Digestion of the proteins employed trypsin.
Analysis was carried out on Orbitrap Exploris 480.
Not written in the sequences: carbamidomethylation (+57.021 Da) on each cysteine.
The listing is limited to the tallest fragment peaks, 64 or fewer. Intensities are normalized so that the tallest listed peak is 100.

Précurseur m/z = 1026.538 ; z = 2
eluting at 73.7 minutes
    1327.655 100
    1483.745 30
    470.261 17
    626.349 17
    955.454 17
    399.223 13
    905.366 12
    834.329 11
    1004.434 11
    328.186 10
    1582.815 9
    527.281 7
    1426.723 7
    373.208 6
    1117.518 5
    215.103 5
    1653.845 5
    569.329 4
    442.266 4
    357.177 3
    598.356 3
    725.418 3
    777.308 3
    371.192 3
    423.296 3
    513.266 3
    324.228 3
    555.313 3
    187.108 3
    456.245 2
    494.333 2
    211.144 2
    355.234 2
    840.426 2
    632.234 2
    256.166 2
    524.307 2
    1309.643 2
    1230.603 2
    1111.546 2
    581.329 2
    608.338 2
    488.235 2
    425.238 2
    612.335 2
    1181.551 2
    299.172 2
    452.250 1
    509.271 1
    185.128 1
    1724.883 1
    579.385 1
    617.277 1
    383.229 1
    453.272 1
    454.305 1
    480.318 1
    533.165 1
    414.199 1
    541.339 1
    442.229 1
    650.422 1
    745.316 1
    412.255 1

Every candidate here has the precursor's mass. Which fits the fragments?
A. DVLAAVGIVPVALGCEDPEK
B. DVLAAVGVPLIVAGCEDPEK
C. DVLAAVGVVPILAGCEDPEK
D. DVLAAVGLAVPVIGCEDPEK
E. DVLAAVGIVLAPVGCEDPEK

Option B, DVLAAVGVPLIVAGCEDPEK. b and y ions matched: 17 for A, 22 for B, 19 for C, 16 for D and 16 for E.

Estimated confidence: near certain
Ion assignments: 185.128 int(LA) | 187.108 a2+ | 211.144 int(PL) | 215.103 b2+ | 256.166 int(LAA) | 299.172 int(AAVG) | 324.228 int(PLI) | 328.186 b3+ | 355.234 int(VLAA) | 373.208 y3+ | 399.223 b4+ | 423.296 int(VPLI) | 442.266 a5+ | 452.250 b5-H2O+ | 470.261 b5+ | 488.235 y4+ | 494.333 int(PLIVA) | 569.329 b6+ | 598.356 a7+ | 608.338 b7-H2O+ | 617.277 y5+ | 626.349 b7+ | 725.418 b8+ | 777.308 y6+ | 834.329 y7+ | 905.366 y8+ | 1004.434 y9+ | 1117.518 y10+ | 1230.603 y11+ | 1309.643 y12-H2O+ | 1327.655 y12+ | 1426.723 y13+ | 1483.745 y14+ | 1582.815 y15+ | 1653.845 y16+ | 1724.883 y17+